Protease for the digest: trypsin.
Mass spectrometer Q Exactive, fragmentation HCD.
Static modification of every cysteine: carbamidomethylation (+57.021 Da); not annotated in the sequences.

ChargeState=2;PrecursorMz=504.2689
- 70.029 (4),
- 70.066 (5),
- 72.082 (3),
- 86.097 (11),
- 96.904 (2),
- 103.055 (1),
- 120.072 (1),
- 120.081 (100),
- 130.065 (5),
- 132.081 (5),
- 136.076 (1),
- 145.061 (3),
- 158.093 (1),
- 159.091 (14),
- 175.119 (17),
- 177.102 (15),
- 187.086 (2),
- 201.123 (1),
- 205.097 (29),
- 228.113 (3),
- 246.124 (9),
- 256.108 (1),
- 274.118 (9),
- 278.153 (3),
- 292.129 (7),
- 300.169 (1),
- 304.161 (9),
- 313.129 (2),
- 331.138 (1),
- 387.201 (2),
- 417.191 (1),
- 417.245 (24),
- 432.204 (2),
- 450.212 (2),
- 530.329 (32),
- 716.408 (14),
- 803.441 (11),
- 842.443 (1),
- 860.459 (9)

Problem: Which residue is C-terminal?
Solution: It is arginine (R).

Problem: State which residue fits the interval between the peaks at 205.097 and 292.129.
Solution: That is a gap of 87.032, so it matches serine (S) (residue mass 87.032).

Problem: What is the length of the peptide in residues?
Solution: A total of 8 residues.

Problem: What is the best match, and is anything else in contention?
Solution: FGSWLLER
Posterior probability: 99%
Next best: none close

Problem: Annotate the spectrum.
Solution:
175.119	y1
304.161	y2
417.245	y3
530.329	y4
716.408	y5
803.441	y6
860.459	y7
205.097	b2
292.129	b3
158.093	y1-NH3
842.443	y7-H2O
187.086	b2-H2O
274.118	b3-H2O
177.102	a2
145.061	GS internal
300.169	WL internal
313.129	GSW-H2O internal
331.138	GSW internal
387.201	SWL internal
86.097	immonium L/I
120.081	immonium F
159.091	immonium W

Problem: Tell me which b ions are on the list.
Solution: b2 and b3.

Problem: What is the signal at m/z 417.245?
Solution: The ion y3 gives the peak at m/z 417.245; it corresponds to the last 3 residues (LER), charge 1+.

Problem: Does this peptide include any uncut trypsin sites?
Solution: There are none.